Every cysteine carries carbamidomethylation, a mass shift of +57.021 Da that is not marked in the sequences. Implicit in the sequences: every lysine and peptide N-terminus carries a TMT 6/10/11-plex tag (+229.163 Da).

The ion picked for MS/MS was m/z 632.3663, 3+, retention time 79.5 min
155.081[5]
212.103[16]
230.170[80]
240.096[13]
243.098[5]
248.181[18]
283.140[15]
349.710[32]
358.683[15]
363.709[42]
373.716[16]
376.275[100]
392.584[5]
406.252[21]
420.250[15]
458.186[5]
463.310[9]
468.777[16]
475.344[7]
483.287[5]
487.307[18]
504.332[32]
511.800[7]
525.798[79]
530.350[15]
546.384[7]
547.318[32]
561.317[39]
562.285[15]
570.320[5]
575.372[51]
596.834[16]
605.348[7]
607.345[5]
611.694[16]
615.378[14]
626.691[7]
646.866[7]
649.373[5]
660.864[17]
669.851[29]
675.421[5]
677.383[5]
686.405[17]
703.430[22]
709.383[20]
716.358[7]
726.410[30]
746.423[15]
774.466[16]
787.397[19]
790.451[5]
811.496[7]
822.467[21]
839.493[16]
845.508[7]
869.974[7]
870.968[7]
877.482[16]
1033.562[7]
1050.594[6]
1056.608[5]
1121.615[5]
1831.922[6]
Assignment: RNPELPNAAQAQK [99%]
Mass error: -1.0 ppm
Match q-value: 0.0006
Measured neutral mass: 1894.077 Da
Stretches of unproven order: R1-E4
Interpreted peaks: y1 = 376.275 | y2 = 504.332 | y3 = 575.372 | y4 = 703.430 | y5 = 774.466 | y6 = 845.508 | y8 = 1056.608 | b4 = 726.410 | b4^2+ = 363.709 | b5 = 839.493 | b5^2+ = 420.250 | b6^2+ = 468.777 | b7 = 1050.594 | b7^2+ = 525.798 | b8^2+ = 561.317 | b9^2+ = 596.834 | b10^2+ = 660.864 | y2-NH3 = 487.307 | y4-NH3 = 686.405 | b2-NH3 = 483.287 | b4-NH3 = 709.383 | b5-NH3 = 822.467 | b7-NH3 = 1033.562 | a5 = 811.496 | parent-NH3^3+ = 626.691 | int(NP) = 212.103 | int(PNA) = 283.140 | cleaved tag = 230.170

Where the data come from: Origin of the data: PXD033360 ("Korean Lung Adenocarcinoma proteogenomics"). The sample was sourced from Homo sapiens. Experimental condition: material: lung tissue; clinical group: never-smoker lung adenocarcinoma without EGFR or ALK alteration; extract: tryptic peptides, high-pH reversed-phase fraction, global proteome; fraction: 12. Digestion was done with trypsin. How were the spectra acquired? On Q Exactive, using HCD.